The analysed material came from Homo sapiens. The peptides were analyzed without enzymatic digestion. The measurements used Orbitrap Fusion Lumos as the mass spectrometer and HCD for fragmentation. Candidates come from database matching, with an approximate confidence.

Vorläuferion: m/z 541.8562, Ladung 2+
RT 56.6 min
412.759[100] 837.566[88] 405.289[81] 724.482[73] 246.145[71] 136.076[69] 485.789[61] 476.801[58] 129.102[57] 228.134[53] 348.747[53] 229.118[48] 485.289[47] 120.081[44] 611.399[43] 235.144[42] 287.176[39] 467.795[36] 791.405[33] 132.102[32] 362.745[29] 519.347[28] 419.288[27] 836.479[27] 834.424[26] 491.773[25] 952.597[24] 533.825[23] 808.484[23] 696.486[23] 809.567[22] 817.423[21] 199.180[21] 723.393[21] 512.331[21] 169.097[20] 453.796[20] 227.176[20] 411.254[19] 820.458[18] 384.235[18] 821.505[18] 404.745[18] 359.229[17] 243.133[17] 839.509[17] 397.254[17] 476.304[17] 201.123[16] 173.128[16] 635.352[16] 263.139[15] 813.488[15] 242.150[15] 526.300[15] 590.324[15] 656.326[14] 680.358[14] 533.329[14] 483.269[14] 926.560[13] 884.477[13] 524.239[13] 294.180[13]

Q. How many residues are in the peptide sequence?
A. The peptide has 9 residues.

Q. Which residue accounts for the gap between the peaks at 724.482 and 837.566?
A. A residue mass of 113.084, that of leucine or isoleucine (L/I), matches the observed gap of 113.084.

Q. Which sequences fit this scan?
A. RQVKVILNI (prob. 0.98)

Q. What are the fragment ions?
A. y1 132.102 | y2-H2O 228.134 | y2-NH3 229.118 | y2 246.145 | y3 359.229 | b6 2+ 362.745 | b3 384.235 | b7 2+ 419.288 | b8-NH3 2+ 467.795 | b8 2+ 476.304 | b4 512.331 | b5 611.399 | a6 696.486 | b6 724.482 | a7 809.567 | b7 837.566